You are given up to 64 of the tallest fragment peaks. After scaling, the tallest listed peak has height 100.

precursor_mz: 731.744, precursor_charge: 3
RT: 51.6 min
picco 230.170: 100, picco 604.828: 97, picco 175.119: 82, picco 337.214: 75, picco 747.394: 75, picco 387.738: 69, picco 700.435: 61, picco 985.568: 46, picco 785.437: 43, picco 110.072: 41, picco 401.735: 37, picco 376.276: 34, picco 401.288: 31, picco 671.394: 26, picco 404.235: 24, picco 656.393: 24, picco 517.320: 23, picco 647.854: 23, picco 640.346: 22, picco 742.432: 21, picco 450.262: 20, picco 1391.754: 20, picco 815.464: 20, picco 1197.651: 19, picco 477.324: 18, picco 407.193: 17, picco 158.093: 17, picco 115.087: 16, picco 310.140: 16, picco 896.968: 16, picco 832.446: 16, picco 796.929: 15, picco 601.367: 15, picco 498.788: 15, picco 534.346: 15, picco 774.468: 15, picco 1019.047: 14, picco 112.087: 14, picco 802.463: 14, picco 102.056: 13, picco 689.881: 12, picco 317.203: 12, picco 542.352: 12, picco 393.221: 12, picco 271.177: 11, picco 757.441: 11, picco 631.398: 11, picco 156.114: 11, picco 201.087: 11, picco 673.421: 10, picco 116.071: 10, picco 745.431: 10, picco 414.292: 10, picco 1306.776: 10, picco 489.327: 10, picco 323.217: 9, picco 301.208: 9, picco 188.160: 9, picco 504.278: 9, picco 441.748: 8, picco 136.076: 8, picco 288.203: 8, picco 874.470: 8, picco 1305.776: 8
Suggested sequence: (+229.16)-SSLREPPPDAVDVAELLR
Conf.: 99%
Formula: C93[13C]4H162N25[15N]O31
Intensity explained: 74%
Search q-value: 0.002
Protein match: Malonyl-CoA-acyl carrier protein transacylase, mitochondrial (Mcat, Q8R3F5)
Position in protein: 21-38
Protein's organism: Mus musculus
Marked peaks: {"230.170": "cleaved tag", "604.828": "b9++", "175.119": "y1", "337.214": "b4++", "747.394": "b12++", "700.435": "y6", "985.568": "y9", "785.437": "b5-NH3", "401.735": "b5++", "401.288": "y3", "404.235": "b2", "656.393": "b4-NH3", "517.320": "b3", "647.854": "y12++", "640.346": "b10++", "450.262": "b6++", "1391.754": "y13", "815.464": "y7", "1197.651": "y11", "407.193": "internal PPPD", "158.093": "y1-NH3", "310.140": "internal PPD", "896.968": "b15++", "832.446": "b14++", "796.929": "b13++", "601.367": "y5", "498.788": "b7++", "774.468": "a5", "112.087": "imm R-NH3", "802.463": "b5", "102.056": "imm E", "689.881": "b11++", "317.203": "b1", "393.221": "b5-NH3++", "271.177": "y2-NH3", "201.087": "internal AE", "673.421": "b4", "489.327": "a3", "441.748": "b6-NH3++", "288.203": "y2"}

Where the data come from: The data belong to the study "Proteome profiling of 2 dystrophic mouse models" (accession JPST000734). Sample from Mus musculus. Sample conditions: strain: C57BL/6 background; material: tibialis anterior muscle; health: mixed: healthy and Duchenne muscular dystrophy models; time: 16 weeks of age; multiplexed genotypes: wild type, mdx, mdx52 (3 mice each); fraction: IEF fraction 39. Enzyme used for proteolysis: trypsin. MS2 spectra: HCD, acquired on Q Exactive.